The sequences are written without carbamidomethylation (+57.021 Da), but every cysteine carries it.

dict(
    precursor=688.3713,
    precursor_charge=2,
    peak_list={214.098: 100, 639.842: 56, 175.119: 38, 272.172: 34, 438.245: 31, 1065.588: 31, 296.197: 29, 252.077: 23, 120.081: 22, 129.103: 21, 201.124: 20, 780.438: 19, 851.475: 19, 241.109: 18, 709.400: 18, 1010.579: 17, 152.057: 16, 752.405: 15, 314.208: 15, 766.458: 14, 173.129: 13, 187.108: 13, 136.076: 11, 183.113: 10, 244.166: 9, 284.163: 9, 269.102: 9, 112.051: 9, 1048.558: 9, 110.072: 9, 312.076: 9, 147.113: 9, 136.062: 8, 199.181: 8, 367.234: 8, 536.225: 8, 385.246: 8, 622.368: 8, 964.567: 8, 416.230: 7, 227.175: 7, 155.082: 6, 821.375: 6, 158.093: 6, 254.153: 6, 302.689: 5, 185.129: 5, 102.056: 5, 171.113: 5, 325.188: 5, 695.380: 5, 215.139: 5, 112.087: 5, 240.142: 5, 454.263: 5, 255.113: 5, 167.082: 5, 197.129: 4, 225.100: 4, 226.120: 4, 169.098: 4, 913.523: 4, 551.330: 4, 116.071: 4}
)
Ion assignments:
175.119 → y1
272.172 → y2
536.225 → y4
201.124 → b2
314.208 → b3
158.093 → y1-NH3
438.245 → y4-H3PO4
551.330 → y5-H3PO4
622.368 → y6-H3PO4
780.438 → y8-H3PO4
851.475 → y9-H3PO4
964.567 → y10-H3PO4
183.113 → b2-H2O
296.197 → b3-H2O
173.129 → a2
385.246 → internal SLLA
112.087 → Imm-R-NH3
Plausible peptides:
- ISLLAASALPS(+79.97)PR	very high
Modifications: phosphorylation on S11
Formula: C58H103N16O20P
Calculated mass: 1374.7272 Da
Residues the ladder does not order: I1-S2, L4-L9, P10-S11

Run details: The sample comes from Neurospora crassa. Conditions of this sample: strain: FGSC 2489; genotype: wild type; medium: Vogel's salts, pre-grown on 2% sucrose; treatment: D-xylose; dose: 2 mM; time: 2 minute; extract: IMAC phosphopeptide enrichment. Instrument = Q Exactive.